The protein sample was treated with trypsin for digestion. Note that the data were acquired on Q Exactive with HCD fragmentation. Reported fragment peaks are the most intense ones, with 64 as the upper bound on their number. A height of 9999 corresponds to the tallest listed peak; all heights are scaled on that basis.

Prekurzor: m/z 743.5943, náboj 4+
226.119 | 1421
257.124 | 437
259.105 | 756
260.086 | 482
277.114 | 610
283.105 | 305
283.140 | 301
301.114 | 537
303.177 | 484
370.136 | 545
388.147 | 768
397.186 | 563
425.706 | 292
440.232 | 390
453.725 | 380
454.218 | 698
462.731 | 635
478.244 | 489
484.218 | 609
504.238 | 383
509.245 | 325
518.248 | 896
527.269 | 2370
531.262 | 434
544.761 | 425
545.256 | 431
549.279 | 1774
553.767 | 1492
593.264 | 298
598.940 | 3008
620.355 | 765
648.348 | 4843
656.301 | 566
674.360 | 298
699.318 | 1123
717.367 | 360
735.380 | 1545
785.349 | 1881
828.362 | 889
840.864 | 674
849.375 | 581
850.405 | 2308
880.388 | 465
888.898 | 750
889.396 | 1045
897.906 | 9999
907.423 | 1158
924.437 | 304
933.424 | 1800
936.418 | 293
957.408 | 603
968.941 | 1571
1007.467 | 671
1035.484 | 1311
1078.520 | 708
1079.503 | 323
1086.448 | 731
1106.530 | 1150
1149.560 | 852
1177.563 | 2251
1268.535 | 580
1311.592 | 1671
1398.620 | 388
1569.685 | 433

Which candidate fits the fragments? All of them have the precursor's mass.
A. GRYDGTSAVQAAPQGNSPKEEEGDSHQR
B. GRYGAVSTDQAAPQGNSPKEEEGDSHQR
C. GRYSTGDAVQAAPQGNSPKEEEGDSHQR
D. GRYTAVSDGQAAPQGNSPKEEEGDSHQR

It is D, GRYTAVSDGQAAPQGNSPKEEEGDSHQR.

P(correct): 99%
Peak identities: {"226.119": "internal-PQ", "257.124": "internal-GQA", "259.105": "internal-GNS", "260.086": "internal-SDG", "283.140": "internal-PQG", "301.114": "internal-DGQ", "303.177": "y2", "388.147": "internal-SDGQ", "397.186": "internal-PQGN", "425.706": "b8^2", "454.218": "b9^2", "478.244": "b4", "484.218": "internal-PQGNS", "509.245": "b10-H2O^2", "518.248": "b10^2", "527.269": "y4", "544.761": "b11-H2O^2", "545.256": "b11-NH3^2", "549.279": "b5", "553.767": "b11^2", "598.940": "y16^3", "620.355": "a6", "648.348": "b6", "656.301": "y11^2", "699.318": "y6", "717.367": "b7-H2O", "735.380": "b7", "785.349": "y14^2", "828.362": "y7", "840.864": "y15-NH3^2", "849.375": "y15^2", "850.405": "b8", "888.898": "y16-H2O^2", "889.396": "y16-NH3^2", "897.906": "y16^2", "907.423": "b9", "933.424": "y17^2", "957.408": "y8", "968.941": "y18^2", "1035.484": "b10", "1086.448": "y9", "1106.530": "b11", "1149.560": "a12", "1177.563": "b12", "1311.592": "y11", "1398.620": "y12", "1569.685": "y14"}